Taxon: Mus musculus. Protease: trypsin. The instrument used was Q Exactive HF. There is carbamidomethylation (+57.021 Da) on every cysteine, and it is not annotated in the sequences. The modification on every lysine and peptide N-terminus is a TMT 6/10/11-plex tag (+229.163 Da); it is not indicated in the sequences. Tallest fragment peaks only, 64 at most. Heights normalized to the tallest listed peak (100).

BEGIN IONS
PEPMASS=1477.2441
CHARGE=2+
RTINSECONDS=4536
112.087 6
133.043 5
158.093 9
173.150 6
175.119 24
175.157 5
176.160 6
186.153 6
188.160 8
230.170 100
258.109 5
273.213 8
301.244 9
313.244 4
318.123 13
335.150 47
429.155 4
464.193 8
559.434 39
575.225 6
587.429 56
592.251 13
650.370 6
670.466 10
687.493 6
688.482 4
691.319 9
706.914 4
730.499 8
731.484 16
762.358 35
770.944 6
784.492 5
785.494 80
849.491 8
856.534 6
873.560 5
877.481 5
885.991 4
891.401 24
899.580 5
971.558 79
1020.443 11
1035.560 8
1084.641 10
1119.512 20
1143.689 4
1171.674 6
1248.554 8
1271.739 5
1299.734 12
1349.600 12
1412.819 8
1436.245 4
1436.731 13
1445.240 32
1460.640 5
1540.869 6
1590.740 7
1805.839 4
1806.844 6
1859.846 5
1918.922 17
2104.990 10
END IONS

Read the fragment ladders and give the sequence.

Precursor record: m/z 1477.2441 | charge 2+ | neutral mass 2952.474 Da.

Series: y; read from: C-terminus; start: water plus a proton (19.018):
y1 175.119: +156.101 = R
y2 335.150: +160.031 = C(+57.02)
y3 464.193: +129.043 = E
y4 592.251: +128.058 = Q
y5 691.319: +99.068 = V
y6 762.358: +71.039 = A
y7 891.401: +129.043 = E
y8 1020.443: +129.042 = E
y9 1119.512: +99.069 = V
y10 1248.554: +129.042 = E
y11 1349.600: +101.046 = T
y13 1590.740: +241.140 = a gap, perhaps L/I + Q
y15 1805.839: +215.099 = a gap, perhaps N + T, or Q + S
y16 1918.922: +113.083 = L/I
y? 2104.990: +186.068 = a gap, perhaps W, or A + D, or E + G
Step from the final y ion to the whole peptide (MH+): 848.49 = a gap of unknown composition

b series (read from the N-terminus; start 1.007, a proton):
b1 587.429: +586.422 = K(+229.16) with the terminal +229.16
b3 849.491: +262.062 = a gap, perhaps D + M(+15.99), or M + M
b? 1035.560: +186.069 = a gap, perhaps W, or A + D, or E + G

These singly charged ions give only part of the sequence: K{262.062}{186.069}L{215.099}{241.140}TEVEEAVQECR. Any L could be I.

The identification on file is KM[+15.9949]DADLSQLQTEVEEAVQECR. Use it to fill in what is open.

The gap of 262.062 is M[+15.9949]D, calculated 262.062.
The gap of 186.069 is AD, calculated 186.064.
The gap of 215.099 is SQ, calculated 215.091.
The gap of 241.140 is LQ, calculated 241.143.
The peptide's calculated mass is 2952.457 Da.

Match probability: 99%
Peak labels:
112.087: imm. R-NH3
133.043: imm. C(cam)
158.093: y1-NH3
175.119: y1
230.170: whole tag
258.109: int(QE)
318.123: y2-NH3
335.150: y2
464.193: y3
559.434: a1
575.225: y4-NH3
587.429: b1
592.251: y4
670.466: b2-CH4SO
691.319: y5
762.358: y6
785.494: b3-CH4SO
849.491: b3
856.534: b4-CH4SO
891.401: y7
971.558: b5-CH4SO
1020.443: y8
1035.560: b5
1084.641: b6-CH4SO
1119.512: y9
1171.674: b7-CH4SO
1248.554: y10
1299.734: b8-CH4SO
1349.600: y11
1412.819: b9-CH4SO
1445.240: precursor-CH4SO²⁺
1460.640: y12-NH3
1540.869: b10-CH4SO
1590.740: y13
1805.839: y15
1806.844: y15 isotope
1918.922: y16
2104.990: y18